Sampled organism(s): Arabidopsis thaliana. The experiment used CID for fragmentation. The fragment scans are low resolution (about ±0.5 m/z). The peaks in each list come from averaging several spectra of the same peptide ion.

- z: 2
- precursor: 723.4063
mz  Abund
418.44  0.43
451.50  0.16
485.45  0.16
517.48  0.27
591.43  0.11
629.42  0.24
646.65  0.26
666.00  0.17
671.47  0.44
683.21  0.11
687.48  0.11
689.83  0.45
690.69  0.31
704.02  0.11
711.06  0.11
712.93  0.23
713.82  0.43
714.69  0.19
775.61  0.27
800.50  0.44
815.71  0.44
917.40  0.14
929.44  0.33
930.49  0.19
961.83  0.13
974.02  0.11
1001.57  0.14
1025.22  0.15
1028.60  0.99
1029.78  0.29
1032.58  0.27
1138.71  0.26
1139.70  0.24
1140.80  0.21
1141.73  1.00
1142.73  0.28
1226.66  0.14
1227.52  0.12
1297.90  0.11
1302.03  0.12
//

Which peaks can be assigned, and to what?
418.44 → b1+
485.45 → y5+
517.48 → b2+
646.65 → b3+
671.47 → y6+
775.61 → b4+
800.50 → y7+
929.44 → y8+
930.49 → y8+ M+1
1028.60 → y9+
1029.78 → y9+ M+1
1032.58 → b6+

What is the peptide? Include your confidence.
{"(+304.21)-LVEEWAPAAR": "99%"}

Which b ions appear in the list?
b1, b2, b3, b4 and b6.

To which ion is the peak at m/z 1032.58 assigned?
The ion b6+ gives the peak at m/z 1032.58; it corresponds to the first 6 residues (LVEEWA), charge 1+.